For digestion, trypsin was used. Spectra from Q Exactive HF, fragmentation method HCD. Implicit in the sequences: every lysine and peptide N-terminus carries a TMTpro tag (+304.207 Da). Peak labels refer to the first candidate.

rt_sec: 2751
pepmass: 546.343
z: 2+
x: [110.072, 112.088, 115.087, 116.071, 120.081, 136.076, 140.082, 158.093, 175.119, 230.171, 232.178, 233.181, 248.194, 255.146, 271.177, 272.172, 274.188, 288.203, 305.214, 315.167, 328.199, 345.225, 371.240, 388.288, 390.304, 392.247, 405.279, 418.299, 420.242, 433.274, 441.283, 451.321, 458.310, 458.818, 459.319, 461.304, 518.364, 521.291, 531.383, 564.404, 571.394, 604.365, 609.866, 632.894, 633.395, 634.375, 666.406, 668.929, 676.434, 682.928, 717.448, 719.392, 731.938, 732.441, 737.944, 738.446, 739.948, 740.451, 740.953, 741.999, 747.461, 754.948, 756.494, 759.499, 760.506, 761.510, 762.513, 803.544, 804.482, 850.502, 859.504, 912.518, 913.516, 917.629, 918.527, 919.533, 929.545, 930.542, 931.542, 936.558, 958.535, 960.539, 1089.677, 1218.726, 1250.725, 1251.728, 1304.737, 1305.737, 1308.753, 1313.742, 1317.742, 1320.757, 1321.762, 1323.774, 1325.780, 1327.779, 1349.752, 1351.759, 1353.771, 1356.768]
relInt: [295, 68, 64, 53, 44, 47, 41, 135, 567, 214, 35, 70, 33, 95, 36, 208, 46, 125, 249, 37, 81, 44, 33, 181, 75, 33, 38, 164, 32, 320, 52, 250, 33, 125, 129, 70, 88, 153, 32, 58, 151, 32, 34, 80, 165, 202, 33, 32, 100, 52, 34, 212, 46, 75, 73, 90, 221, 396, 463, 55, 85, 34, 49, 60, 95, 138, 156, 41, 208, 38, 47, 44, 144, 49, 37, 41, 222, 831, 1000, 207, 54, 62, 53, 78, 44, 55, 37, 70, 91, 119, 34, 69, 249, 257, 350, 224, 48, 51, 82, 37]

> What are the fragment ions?
175.12	y1+ +R
288.20	y2+ +L
345.23	y3+ +G
458.31	y4+ +L
571.39	y5+ +I
392.25	b1+ +S
521.29	b2+ +E
634.38	b3+ +I
747.46	b4+ +L
804.48	b5+ +G
158.09	y1-NH3+
271.18	y2-NH3+
328.20	y3-NH3+
441.28	y4-NH3+
112.09	immonium R-NH3
305.21	cleaved tag

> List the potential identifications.
SEILGLR - 0.98
Likely co-fragmented peptide: LEGDIKVPR (3+), giving y2+ 272.17, y3+ 371.24, b3+ 604.37, b4+ 719.39, y4+ 803.54